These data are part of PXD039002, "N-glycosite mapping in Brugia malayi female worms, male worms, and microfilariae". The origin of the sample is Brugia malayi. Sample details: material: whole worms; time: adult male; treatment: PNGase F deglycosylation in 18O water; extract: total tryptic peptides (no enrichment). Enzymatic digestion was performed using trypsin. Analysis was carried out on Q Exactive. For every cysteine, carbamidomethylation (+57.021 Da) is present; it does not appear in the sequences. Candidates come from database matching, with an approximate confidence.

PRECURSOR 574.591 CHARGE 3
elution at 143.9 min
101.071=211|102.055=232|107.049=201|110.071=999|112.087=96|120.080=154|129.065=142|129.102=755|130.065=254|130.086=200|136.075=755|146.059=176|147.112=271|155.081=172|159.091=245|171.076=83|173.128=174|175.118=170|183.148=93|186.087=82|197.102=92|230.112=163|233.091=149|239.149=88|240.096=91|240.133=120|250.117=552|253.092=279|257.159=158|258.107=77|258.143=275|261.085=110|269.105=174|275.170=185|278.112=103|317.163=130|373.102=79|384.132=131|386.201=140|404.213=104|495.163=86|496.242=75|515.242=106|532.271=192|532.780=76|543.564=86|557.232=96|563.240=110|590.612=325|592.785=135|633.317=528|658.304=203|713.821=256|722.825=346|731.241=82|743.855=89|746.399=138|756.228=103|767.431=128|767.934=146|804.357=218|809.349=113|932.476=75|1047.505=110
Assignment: NYEMHDWLTQEQK
Match confidence: 99%
PTMs: none; Cleavages seen: 12 of 12; Species: Brugia malayi; Observed mass: 1720.751 Da; Order not shown by the fragments: none
Ions assigned:
| m/z | ion |
|---|---|
| 110.071 | immonium H |
| 129.102 | y1-18 |
| 136.075 | immonium Y |
| 250.117 | a2 |
| 633.317 | y5 |
| 722.825 | y11(2+) |
| 253.092 | int(HD) |
| 258.143 | y2-17 |
| 147.112 | y1 |
| 713.821 | y11-18(2+) |
| 159.091 | immonium W |
| 102.055 | immonium E |
| 804.357 | y12(2+) |
| 101.071 | immonium Q |
| 658.304 | y10(2+) |
| 130.086 | y1-17 |
| 532.271 | y4 |
| 275.170 | y2 |
| 269.105 | int(MH) |
| 230.112 | int(TQ) |
| 257.159 | y2-18 |
| 386.201 | y3-18 |
| 746.399 | y6 |
| 592.785 | y9(2+) |
| 384.132 | int(MHD) |
| 317.163 | y5(2+) |
| 1047.505 | y8 |
| 261.085 | b2-17 |
| 515.242 | y4-17 |
| 404.213 | y3 |
| 278.112 | b2 |
| 240.096 | int(QE-18) |
| 258.107 | int(QE) |
| 932.476 | y7 |